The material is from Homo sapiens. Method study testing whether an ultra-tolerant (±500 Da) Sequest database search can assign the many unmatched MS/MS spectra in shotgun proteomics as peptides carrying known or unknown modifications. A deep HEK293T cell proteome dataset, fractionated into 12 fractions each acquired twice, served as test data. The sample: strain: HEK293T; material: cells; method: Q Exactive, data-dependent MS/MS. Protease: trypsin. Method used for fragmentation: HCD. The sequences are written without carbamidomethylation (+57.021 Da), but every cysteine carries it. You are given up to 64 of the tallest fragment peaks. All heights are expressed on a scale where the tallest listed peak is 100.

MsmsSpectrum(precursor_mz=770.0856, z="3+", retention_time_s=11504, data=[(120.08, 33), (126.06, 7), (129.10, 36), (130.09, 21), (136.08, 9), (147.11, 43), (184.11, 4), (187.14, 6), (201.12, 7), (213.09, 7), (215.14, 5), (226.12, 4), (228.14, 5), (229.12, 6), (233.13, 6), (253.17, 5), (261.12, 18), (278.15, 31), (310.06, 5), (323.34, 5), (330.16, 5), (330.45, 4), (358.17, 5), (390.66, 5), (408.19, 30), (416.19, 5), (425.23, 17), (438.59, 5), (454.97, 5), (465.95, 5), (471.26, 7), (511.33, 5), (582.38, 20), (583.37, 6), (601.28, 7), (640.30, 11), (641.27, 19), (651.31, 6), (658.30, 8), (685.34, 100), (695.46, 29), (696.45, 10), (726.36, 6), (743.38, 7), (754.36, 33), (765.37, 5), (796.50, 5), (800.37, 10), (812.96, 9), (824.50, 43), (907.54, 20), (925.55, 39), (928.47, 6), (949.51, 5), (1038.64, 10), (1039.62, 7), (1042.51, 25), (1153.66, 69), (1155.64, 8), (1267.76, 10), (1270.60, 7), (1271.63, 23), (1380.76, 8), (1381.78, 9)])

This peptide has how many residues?
Number of residues: 19.

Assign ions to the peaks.
immonium F at 120.08, y_1-H2O+ at 129.10, y_1-NH3+ at 130.09, immonium Y at 136.08, y_1+ at 147.11, internal TI-CO at 187.14, internal ID-CO at 201.12, internal DP at 213.09, internal TI at 215.14, internal IN at 228.14, internal ID at 229.12, b_2-NH3+ at 253.17, y_2-NH3+ at 261.12, y_2+ at 278.15, internal TID at 330.16, internal NKD at 358.17, y_3-NH3+ at 408.19, y_3+ at 425.23, b_4+ at 511.33, b_5+ at 582.38, y_5+ at 685.34, b_6+ at 695.46, a_7+ at 796.50, y_6+ at 800.37, b_7+ at 824.50, b_8-H2O+ at 907.54, b_8+ at 925.55, y_7+ at 928.47, b_9+ at 1038.64, y_8+ at 1042.51, b_10+ at 1153.66, y_10+ at 1270.60, b_12+ at 1380.76, b_12+ iso1 at 1381.78

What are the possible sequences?
- LRQLALETIDINKDPYFMK [99%]

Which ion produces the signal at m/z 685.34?
You are looking at y_5+ at m/z 685.34, which corresponds to the last 5 residues (PYFMK), charge 1+.